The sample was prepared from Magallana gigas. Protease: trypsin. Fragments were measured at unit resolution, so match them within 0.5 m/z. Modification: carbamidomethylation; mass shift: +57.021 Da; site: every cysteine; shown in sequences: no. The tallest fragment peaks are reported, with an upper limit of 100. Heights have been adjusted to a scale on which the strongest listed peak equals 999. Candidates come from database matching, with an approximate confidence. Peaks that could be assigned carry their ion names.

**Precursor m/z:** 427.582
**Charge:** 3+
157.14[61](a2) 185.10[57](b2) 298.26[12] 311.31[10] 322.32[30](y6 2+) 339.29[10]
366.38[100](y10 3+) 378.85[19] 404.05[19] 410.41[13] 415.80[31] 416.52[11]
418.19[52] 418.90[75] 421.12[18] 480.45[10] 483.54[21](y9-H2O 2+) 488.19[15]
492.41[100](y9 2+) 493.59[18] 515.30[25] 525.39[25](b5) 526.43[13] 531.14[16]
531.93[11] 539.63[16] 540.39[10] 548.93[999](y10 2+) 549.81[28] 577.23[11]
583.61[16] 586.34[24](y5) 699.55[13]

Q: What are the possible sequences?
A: AIIQVIGHTSNK
Chance of being right: 0.99
Alternative assignments: none found

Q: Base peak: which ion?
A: At m/z 548.93 the ion is y10 2+, which denotes the last 10 residues (IQVIGHTSNK), charge 2+.